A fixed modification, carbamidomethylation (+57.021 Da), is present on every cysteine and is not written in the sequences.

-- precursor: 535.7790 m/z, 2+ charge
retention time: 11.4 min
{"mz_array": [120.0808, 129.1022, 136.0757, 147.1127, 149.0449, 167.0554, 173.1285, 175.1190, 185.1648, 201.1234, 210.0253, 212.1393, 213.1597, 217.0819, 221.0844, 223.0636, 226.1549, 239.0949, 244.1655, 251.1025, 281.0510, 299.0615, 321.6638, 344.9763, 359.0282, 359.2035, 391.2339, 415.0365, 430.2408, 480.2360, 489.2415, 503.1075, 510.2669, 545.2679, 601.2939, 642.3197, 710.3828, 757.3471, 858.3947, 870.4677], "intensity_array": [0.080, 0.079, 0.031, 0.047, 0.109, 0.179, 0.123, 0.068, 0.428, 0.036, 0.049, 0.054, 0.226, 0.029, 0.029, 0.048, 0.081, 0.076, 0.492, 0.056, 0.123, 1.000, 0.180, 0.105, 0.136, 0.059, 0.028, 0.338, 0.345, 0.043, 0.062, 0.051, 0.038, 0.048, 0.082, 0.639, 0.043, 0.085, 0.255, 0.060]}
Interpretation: VLTDPDAPSR (99%)
Mods: none
Theoretical neutral mass: 1069.5404 Da
Precursor mass error: +2.9 ppm
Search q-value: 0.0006
Protein's organism: Homo sapiens
Measured neutral mass: 1069.543 Da
Termini: one end was not made by the enzyme
Peak labels: 175.1190 [y1] | 185.1648 [a2] | 213.1597 [b2] | 321.6638 [y6++] | 359.2035 [y3] | 430.2408 [y4] | 545.2679 [y5] | 642.3197 [y6] | 757.3471 [y7] | 858.3947 [y8]

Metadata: The sample comes from Homo sapiens. The sample was digested using trypsin. Instrument = Q Exactive HF; fragmentation = HCD.